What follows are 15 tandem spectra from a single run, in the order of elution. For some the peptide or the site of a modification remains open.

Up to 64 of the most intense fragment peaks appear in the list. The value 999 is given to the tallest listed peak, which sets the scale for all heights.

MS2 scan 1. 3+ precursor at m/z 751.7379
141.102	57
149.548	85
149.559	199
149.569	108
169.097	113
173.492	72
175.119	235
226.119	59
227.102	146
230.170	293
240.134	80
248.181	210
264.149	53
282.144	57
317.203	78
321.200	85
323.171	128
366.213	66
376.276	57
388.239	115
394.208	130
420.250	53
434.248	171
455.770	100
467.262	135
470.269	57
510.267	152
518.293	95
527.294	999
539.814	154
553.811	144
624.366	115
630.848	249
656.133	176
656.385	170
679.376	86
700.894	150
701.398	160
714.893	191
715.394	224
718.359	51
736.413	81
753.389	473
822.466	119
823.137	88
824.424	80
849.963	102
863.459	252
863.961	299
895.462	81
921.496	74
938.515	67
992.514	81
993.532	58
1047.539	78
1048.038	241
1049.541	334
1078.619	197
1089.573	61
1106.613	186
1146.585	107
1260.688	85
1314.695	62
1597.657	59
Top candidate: [+229.1629]-SAPRPEAPAPGPAAPEPPSAR as its M+1 isotope
Estimated probability: 99%
PTMs: a TMT 6/10/11-plex tag on the N-terminus
Calculated mass: 2251.1912 Da
Intensity explained: 68%
Matched peaks: int AP-CO = 141.102, int AP = 169.097, y1 = 175.119, int APG = 226.119, int PE = 227.102, tag ion = 230.170, int APA = 240.134, y5++ = 264.149, int PPS = 282.144, b1 = 317.203, b4++ = 321.200, int PAPG = 323.171, b2 = 388.239, int PGPAA = 394.208, b6++ = 434.248, y5-NH3 = 510.267, b8++ = 518.293, y5 = 527.294, b9++ = 553.811, b4-NH3 = 624.366, b11++ = 630.848, b12++ = 679.376, b13++ = 714.893, b13++ isotope = 715.394, y7 = 753.389, y8 = 824.424, b16++ = 863.459, b16++ isotope = 863.961, y9 = 895.462, b7-NH3 = 921.496, y10 = 992.514, y11 = 1049.541, a9 = 1078.619, b9 = 1106.613, y12 = 1146.585, b11 = 1260.688

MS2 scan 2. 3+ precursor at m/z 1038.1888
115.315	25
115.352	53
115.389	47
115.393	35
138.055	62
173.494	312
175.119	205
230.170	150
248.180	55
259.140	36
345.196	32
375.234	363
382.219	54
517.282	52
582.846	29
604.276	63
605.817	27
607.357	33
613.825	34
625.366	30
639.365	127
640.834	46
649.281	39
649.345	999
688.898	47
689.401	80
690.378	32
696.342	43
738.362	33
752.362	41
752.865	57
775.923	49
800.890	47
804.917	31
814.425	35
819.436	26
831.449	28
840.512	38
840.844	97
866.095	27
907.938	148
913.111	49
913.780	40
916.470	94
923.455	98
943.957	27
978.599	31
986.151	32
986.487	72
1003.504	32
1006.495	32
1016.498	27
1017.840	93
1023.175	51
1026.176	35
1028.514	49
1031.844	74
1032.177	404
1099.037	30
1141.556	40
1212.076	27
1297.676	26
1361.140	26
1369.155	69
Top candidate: [+229.1629]-ASEASRPMMAQNPVDAPGRPEVTDVTR as its M+1 isotope
Estimated probability: 90%
PTMs: a TMT 6/10/11-plex tag on the N-terminus
Calculated mass: 3110.5440 Da
Intensity explained: 58%
Matched peaks: y1 = 175.119, tag ion = 230.170, y2-NH3 = 259.140, y3 = 375.234, int APGR = 382.219, b3 = 517.282, y11++ = 613.825, y12-NH3++ = 640.834, y12++ = 649.345, y6 = 690.378, b12++ = 752.362, b12++ isotope = 752.865, b13++ = 800.890, y15++ = 804.917, b6-NH3 = 814.425, b6 = 831.449, b15++ = 907.938, y8 = 916.470, parent-H2O+++ = 1031.844, parent-NH3+++ = 1032.177, y12 = 1297.676, b24++ = 1369.155

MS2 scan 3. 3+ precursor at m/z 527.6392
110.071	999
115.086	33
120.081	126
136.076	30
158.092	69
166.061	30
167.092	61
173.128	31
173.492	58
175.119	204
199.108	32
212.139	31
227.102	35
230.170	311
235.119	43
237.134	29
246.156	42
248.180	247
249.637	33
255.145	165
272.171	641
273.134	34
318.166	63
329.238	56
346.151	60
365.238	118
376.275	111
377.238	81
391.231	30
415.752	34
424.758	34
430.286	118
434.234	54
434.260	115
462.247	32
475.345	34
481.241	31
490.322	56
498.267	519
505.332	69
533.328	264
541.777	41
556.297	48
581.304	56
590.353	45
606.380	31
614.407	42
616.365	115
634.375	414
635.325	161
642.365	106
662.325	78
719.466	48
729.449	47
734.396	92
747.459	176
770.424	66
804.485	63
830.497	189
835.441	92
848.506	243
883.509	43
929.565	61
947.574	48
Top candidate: unknown

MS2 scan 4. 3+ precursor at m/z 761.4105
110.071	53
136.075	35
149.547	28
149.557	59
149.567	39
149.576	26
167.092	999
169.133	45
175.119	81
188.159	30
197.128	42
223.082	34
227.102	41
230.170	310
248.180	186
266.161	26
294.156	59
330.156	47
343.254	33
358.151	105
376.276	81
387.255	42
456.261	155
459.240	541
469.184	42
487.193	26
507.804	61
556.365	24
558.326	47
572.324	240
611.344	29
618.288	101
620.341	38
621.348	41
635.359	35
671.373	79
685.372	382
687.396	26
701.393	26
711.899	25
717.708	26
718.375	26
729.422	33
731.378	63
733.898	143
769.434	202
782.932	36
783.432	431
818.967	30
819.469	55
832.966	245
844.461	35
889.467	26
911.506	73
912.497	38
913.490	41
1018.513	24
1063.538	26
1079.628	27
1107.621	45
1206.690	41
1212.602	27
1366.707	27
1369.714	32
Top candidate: [+229.1629]-GGDPTK[+229.1629]EPEPVVH[+57.0215]YEI
Estimated probability: 35%
Matched peaks: immonium H = 110.071, immonium Y = 136.075, tag ion = 230.170, b3 = 459.240, int H[+57.0215]YE-H2O = 469.184, int H[+57.0215]YE = 487.193, b6++ = 507.804, int PTK[+229.1629] = 556.365, b7++ = 572.324, y4 = 618.288, b9++ = 685.372, b10++ = 733.898, b11++ = 783.432, b12++ = 832.966, int PTK[+229.1629]EPE = 911.506, y13++ = 912.497

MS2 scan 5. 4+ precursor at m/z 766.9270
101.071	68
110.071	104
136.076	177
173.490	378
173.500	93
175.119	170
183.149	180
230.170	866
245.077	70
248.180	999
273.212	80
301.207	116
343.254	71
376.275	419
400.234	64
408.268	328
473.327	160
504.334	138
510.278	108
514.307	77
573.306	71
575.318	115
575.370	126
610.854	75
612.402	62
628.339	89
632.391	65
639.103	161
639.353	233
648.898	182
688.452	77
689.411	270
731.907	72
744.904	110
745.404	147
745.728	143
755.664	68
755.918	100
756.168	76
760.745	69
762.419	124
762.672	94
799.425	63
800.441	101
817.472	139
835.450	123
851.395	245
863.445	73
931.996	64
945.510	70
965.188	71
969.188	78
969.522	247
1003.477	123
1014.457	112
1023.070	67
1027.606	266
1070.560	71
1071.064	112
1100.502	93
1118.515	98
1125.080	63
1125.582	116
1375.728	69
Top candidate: [+229.1629]-AMSTTAARPTSLAISSSLASDSVRPK[+229.1629] as its M+1 isotope
Estimated probability: 90%
PTMs: a TMT 6/10/11-plex tag on the N-terminus and a TMT 6/10/11-plex tag on K26
Calculated mass: 3062.6800 Da
Intensity explained: 33%
Matched peaks: tag ion = 230.170, a1 = 273.212, b1 = 301.207, y1 = 376.275, y5++ = 408.268, y2 = 473.327, b8++ = 510.278, y3-NH3 = 612.402, y12++ = 731.907, b13++ = 744.904, b13++ isotope = 745.404, parent-NH3++++ = 762.419, parent-NH3++++ isotope = 762.672, a7 = 835.450, b7 = 863.445, b17++ = 931.996, y18++ = 1023.070, b21++ = 1125.080, b21++ isotope = 1125.582

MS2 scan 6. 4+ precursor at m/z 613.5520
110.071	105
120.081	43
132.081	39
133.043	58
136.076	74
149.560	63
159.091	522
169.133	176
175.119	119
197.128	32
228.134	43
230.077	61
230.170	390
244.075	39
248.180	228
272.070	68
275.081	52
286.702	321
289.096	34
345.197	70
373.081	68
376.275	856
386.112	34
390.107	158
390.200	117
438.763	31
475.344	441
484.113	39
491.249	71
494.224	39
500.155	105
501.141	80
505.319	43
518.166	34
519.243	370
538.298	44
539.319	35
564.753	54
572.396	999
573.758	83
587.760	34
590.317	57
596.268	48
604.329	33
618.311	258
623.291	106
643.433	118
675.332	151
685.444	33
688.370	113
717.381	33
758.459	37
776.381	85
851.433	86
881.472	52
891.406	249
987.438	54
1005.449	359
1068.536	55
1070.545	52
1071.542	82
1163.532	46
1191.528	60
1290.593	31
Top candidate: [+229.1629]-C[+57.0215]EVGTDNWVQC[+57.0215]NDAPVK[+229.1629] as its M+1 isotope
Estimated probability: 99%
PTMs: a TMT 6/10/11-plex tag on the N-terminus, carbamidomethylation on C1, carbamidomethylation on C11 and a TMT 6/10/11-plex tag on K17
Calculated mass: 2449.1772 Da
Intensity explained: 74%
Matched peaks: immonium C(cam) = 133.043, immonium W = 159.091, int PV-CO = 169.133, int PV = 197.128, int VQ = 228.134, int DN = 230.077, tag ion = 230.170, int C[+57.0215]N = 275.081, y3++ = 286.702, int QC[+57.0215] = 289.096, y1 = 376.275, int C[+57.0215]ND = 390.107, b1 = 390.200, y2 = 475.344, a2 = 491.249, int QC[+57.0215]ND = 518.166, b2 = 519.243, y3 = 572.396, a3 = 590.317, b3 = 618.311, y4 = 643.433, b4 = 675.332, y5 = 758.459, b5 = 776.381, b6 = 891.406, b7-H2O = 987.438, b7 = 1005.449, a8 = 1163.532, b8 = 1191.528, b9 = 1290.593

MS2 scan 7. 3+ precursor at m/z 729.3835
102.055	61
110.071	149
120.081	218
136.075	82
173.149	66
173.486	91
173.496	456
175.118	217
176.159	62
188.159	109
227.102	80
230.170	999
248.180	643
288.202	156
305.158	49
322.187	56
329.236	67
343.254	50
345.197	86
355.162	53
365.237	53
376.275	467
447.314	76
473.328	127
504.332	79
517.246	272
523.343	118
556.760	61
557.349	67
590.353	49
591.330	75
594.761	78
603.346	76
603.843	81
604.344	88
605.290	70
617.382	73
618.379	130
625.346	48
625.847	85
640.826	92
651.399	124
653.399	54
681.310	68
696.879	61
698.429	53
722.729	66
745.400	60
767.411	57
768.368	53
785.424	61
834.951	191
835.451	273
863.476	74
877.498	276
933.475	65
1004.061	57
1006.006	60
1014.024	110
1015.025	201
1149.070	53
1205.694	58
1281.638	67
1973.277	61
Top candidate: [+229.1629]-DGDYREFPVPEQFK[+229.1629] as its M+1 isotope
Estimated probability: 99%
PTMs: a TMT 6/10/11-plex tag on the N-terminus and a TMT 6/10/11-plex tag on K14
Calculated mass: 2184.1257 Da
Intensity explained: 41%
Matched peaks: immonium E = 102.055, immonium F = 120.081, immonium Y = 136.075, tag ion = 230.170, b1 = 345.197, int PEQ = 355.162, y1 = 376.275, b3 = 517.246, y2 = 523.343, b7++ = 556.760, b8++ = 605.290, y3 = 651.399, y11++ = 834.951, y11++ isotope = 835.451, y5 = 877.498

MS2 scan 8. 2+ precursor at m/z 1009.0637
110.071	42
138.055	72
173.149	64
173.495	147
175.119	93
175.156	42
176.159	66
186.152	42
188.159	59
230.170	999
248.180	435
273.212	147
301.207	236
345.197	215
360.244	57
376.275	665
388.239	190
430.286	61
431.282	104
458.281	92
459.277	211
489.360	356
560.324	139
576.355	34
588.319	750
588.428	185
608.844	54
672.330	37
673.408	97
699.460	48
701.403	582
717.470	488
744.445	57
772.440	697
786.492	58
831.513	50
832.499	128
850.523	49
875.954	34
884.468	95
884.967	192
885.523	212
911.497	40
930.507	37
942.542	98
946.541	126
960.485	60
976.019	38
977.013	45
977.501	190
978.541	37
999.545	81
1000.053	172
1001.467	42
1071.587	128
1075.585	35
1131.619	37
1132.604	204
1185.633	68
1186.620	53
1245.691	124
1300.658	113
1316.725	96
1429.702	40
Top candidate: [+229.1629]-ASAELALGENN[+0.9840]EVLK[+229.1629]
Estimated probability: 95%
PTMs: a TMT 6/10/11-plex tag on the N-terminus, deamidation on N11 and a TMT 6/10/11-plex tag on K15
Calculated mass: 2016.1145 Da
Precursor error: -0.8 ppm
Intensity explained: 74%
Matched peaks: tag ion = 230.170, a1 = 273.212, b1 = 301.207, a2 = 360.244, y1 = 376.275, b2 = 388.239, a3 = 431.282, b3 = 459.277, y2 = 489.360, a4 = 560.324, b4 = 588.319, y3 = 588.428, a5 = 673.408, y4-H2O = 699.460, b5 = 701.403, y4 = 717.470, a6 = 744.445, b6 = 772.440, y5 = 832.499, b7 = 885.523, b8 = 942.542, y6 = 946.541, parent-H2O++ = 1000.053, b9 = 1071.587, y7 = 1075.585, y8 = 1132.604, b10 = 1185.633, y9 = 1245.691, b11 = 1300.658, y10 = 1316.725, b12 = 1429.702

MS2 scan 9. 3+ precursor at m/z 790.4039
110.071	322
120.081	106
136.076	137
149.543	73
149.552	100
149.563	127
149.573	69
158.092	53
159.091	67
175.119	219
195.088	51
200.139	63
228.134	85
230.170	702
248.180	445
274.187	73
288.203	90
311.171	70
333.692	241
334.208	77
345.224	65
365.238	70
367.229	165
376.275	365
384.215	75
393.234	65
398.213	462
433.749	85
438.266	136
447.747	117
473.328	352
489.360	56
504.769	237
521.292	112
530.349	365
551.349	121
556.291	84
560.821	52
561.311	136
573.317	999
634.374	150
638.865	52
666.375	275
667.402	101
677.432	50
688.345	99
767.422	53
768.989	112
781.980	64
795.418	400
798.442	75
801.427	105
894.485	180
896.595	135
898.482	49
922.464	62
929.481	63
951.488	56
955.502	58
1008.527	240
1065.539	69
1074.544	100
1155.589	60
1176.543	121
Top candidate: [+229.1629]-HALDEVNLASC[+57.0215]QLDPMGLR as its M+1 isotope
Estimated probability: 99%
PTMs: a TMT 6/10/11-plex tag on the N-terminus and carbamidomethylation on C11
Calculated mass: 2367.1878 Da
Intensity explained: 58%
Matched peaks: immonium H = 110.071, y1-NH3 = 158.092, y1 = 175.119, int NL-CO = 200.139, int NL = 228.134, tag ion = 230.170, y2 = 288.203, b4++ = 333.692, y3 = 345.224, b1 = 367.229, b5++ = 398.213, b2 = 438.266, b6++ = 447.747, b7++ = 504.769, b3 = 551.349, y5-NH3 = 556.291, b8++ = 561.311, y5 = 573.317, b4 = 666.375, y6 = 688.345, a5 = 767.422, b5 = 795.418, y7 = 801.427, b6 = 894.485, y8 = 929.481, b7 = 1008.527, y10 = 1176.543

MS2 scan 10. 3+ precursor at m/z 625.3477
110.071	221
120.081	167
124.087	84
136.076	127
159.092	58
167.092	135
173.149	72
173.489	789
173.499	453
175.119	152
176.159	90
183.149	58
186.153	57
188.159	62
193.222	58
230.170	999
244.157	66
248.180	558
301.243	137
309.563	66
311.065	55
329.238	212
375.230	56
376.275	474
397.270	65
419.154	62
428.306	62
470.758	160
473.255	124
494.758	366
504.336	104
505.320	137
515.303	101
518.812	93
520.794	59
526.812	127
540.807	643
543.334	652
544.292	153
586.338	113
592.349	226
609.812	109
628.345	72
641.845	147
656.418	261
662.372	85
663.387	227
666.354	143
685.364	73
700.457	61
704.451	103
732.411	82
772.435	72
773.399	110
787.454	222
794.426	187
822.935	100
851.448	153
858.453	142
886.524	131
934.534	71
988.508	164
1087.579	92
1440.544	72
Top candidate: [+229.1629]-VVDLMVH[+57.0215]MASK[+229.1629]E
Estimated probability: 90%
PTMs: a TMT 6/10/11-plex tag on the N-terminus, carbamidomethylation on H7 and a TMT 6/10/11-plex tag on K11
Calculated mass: 1873.0207 Da
Precursor error: +0.3 ppm
Intensity explained: 51%
Matched peaks: immonium H = 110.071, tag ion = 230.170, y2-H2O++ = 244.157, a1 = 301.243, b1 = 329.238, b2 = 428.306, y6++ = 494.758, y2 = 505.320, b7++ = 540.807, b3 = 543.334, y7++ = 544.292, y3 = 592.349, y8++ = 609.812, b9++ = 641.845, b4 = 656.418, y4 = 663.387, y9++ = 666.354, b10++ = 685.364, y11++ = 773.399, b5 = 787.454, y5 = 794.426, b6 = 886.524, y6 = 988.508, y7 = 1087.579

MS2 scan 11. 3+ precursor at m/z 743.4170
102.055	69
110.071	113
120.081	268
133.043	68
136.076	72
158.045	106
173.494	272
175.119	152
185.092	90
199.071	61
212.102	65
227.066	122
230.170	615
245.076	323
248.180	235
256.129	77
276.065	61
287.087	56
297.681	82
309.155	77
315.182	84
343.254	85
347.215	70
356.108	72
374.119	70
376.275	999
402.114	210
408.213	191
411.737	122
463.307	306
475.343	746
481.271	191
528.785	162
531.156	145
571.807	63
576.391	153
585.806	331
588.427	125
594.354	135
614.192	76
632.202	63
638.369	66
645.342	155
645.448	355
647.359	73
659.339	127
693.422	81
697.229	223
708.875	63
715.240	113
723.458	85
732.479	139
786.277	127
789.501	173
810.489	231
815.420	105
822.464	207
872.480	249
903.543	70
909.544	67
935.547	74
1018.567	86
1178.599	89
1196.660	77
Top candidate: [+229.1629]-QRDADIQNFVSFISK[+229.1629] as its M+2 isotope
Estimated probability: 99%
PTMs: a TMT 6/10/11-plex tag on the N-terminus and a TMT 6/10/11-plex tag on K15
Calculated mass: 2225.2210 Da
Intensity explained: 36%
Matched peaks: immonium F = 120.081, tag ion = 230.170, b3++ = 315.182, y1 = 376.275, b5++ = 408.213, y2 = 463.307, b7++ = 528.785, y3 = 576.391, b8++ = 585.806, b9++ = 659.339, b10++ = 708.875, y4 = 723.458, y5 = 810.489, b5 = 815.420

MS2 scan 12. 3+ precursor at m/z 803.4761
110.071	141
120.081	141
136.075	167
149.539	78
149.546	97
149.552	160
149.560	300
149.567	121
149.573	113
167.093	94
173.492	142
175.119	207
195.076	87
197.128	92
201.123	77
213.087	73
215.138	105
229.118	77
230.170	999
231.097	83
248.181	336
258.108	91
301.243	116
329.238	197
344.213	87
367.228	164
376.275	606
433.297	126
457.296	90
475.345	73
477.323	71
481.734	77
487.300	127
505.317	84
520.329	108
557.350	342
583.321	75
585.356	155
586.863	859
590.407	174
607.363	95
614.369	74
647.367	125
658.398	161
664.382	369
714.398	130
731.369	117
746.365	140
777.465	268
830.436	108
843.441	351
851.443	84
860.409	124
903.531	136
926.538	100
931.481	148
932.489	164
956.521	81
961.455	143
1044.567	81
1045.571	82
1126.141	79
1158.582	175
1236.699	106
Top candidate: [+229.1629]-VLDTPGPVLN[+0.9840]LRPTDITK[+229.1629]
Estimated probability: 90%
PTMs: a TMT 6/10/11-plex tag on the N-terminus, deamidation on N10 and a TMT 6/10/11-plex tag on K18
Calculated mass: 2407.4092 Da
Precursor error: -1.1 ppm
Intensity explained: 37%
Matched peaks: tag ion = 230.170, a1 = 301.243, b1 = 329.238, y4-H2O++ = 344.213, y1 = 376.275, y2 = 477.323, b3 = 557.350, y8++ = 586.863, y3 = 590.407, b4 = 658.398, y6 = 903.531, y15++ = 926.538, b10 = 1236.699

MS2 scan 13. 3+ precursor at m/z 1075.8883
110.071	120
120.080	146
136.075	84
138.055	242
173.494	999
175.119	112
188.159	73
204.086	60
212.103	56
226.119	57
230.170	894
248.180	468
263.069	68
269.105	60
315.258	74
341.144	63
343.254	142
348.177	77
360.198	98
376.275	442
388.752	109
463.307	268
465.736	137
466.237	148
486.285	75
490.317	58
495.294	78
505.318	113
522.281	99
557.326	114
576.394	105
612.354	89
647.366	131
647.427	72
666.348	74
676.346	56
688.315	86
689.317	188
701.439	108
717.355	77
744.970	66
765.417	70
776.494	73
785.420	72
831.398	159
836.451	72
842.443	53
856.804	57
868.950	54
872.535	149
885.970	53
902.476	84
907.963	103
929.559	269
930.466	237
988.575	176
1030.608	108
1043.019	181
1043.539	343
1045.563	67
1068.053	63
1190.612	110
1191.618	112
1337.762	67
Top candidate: [+229.1629]-QGAAC[+57.0215]NVLFLN[+0.9840]SVDM[+15.9949]ESLTGPQAISK[+229.1629]
Estimated probability: 85%
PTMs: a TMT 6/10/11-plex tag on the N-terminus, carbamidomethylation on C5, deamidation on N11, oxidation on M15 and a TMT 6/10/11-plex tag on K26
Calculated mass: 3224.6463 Da
Precursor error: -1.0 ppm
Intensity explained: 40%
Matched peaks: immonium F = 120.080, tag ion = 230.170, y1 = 376.275, y2 = 463.307, b3 = 486.285, b4 = 557.326, y3 = 576.394, y4 = 647.427, b5 = 717.355, b6 = 831.398, y6 = 872.535, a7 = 902.476, y7 = 929.559, b7 = 930.466, y8 = 1030.608, b8 = 1043.539, b9 = 1190.612, b9 isotope = 1191.618

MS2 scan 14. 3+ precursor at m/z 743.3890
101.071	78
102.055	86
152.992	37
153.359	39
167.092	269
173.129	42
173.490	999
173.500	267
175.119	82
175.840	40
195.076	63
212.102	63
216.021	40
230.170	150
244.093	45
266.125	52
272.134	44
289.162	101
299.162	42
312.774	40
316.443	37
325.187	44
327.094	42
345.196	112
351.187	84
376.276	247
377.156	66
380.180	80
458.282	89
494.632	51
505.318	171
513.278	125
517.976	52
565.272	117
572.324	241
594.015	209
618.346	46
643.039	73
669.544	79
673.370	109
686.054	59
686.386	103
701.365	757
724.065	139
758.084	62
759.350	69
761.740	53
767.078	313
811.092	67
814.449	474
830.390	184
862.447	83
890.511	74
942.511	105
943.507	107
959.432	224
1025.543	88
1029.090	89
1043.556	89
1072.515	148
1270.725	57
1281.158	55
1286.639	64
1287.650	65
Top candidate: [+229.1629]-DLNELQTLIEAH[+57.0215]FENR
Estimated probability: 75%
Matched peaks: immonium Q = 101.071, immonium E = 102.055, y1 = 175.119, tag ion = 230.170, y2-NH3 = 272.134, y2 = 289.162, b1 = 345.196, y5++ = 380.180, b2 = 458.282, y4 = 565.272, b3 = 572.324, a4 = 673.370, b4 = 701.365, y5 = 759.350, b5 = 814.449, y6 = 830.390, b6 = 942.511, b6 isotope = 943.507, y7 = 959.432, b7-H2O = 1025.543, b7 = 1043.556, y8 = 1072.515, y10 = 1286.639, y10 isotope = 1287.650

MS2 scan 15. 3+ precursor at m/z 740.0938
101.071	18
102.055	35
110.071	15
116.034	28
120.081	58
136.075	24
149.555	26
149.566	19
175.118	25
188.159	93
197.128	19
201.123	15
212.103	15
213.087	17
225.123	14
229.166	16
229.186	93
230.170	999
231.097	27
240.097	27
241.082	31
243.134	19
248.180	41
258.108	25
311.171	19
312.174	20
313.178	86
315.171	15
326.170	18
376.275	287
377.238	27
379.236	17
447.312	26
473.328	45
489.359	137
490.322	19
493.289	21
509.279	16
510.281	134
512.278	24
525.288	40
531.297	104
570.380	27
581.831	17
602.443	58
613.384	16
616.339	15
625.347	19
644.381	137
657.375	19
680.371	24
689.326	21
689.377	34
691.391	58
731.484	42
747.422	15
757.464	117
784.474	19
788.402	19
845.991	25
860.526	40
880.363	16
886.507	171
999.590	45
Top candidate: [+229.1629]-SVDILELTEQEELLK[+229.1629] as its M+1 isotope
Estimated probability: 99%
PTMs: a TMT 6/10/11-plex tag on the N-terminus and a TMT 6/10/11-plex tag on K15
Calculated mass: 2216.2557 Da
Intensity explained: 60%
Matched peaks: immonium Q = 101.071, immonium E = 102.055, tag ion = 230.170, y1 = 376.275, y2 = 489.359, b3 = 531.297, y3 = 602.443, b4 = 644.381, y9-H2O++ = 657.375, y4 = 731.484, b5 = 757.464, y5 = 860.526, b6 = 886.507, b7 = 999.590

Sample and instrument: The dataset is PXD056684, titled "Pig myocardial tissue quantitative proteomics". The sample material stems from Sus scrofa domesticus. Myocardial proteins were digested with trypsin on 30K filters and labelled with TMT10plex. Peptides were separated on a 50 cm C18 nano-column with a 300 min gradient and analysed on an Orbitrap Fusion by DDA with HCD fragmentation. The protease here was trypsin. The fragmentation method was HCD, and the measurements were made on Orbitrap Fusion.